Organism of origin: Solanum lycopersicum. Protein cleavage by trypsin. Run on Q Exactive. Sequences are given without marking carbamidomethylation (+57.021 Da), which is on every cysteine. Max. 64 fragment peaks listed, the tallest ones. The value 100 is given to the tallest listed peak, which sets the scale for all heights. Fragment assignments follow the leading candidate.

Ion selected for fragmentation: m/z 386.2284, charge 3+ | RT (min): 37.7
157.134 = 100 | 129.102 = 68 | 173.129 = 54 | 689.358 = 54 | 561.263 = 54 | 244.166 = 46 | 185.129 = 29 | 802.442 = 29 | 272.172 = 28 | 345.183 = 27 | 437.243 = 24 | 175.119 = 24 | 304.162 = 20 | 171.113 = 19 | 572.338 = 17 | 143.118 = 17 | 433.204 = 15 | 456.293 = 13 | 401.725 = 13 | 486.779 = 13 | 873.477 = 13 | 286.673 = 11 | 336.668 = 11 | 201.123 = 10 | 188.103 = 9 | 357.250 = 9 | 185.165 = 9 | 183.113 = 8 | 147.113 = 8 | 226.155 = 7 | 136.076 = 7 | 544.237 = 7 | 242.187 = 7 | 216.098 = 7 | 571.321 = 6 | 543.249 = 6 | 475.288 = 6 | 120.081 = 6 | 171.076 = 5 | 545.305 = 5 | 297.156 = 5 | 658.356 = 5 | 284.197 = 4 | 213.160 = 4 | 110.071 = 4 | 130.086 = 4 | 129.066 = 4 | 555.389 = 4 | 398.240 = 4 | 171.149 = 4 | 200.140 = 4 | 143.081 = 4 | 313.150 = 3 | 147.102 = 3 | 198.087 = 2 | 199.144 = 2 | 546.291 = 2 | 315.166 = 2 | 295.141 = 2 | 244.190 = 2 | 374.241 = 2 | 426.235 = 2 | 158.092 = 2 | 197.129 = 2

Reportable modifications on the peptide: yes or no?
No, there is none to report.

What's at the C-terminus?
Arginine, written R.

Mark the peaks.
175.119  y1
304.162  y2
433.204  y3
561.263  y4
689.358  y5
345.183  y5++
802.442  y6
401.725  y6++
873.477  y7
437.243  y7++
486.779  y8++
185.129  b2
284.197  b3
158.092  y1-NH3
543.249  y4-H2O
544.237  y4-NH3
336.668  y5-NH3++
157.134  a2
143.118  int(VA-CO)
171.113  int(VA)
185.165  int(LV-CO)
213.160  int(LV)
242.187  int(LK)

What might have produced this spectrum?
ALVALKQEER - 99%

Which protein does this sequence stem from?
Hyaluronan/mRNA-binding protein domain-containing protein (LOC101260416, A0A494G9G6), residues 194 to 203; the same sequence is also encoded elsewhere (other genes: 1).

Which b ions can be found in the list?
b2 and b3.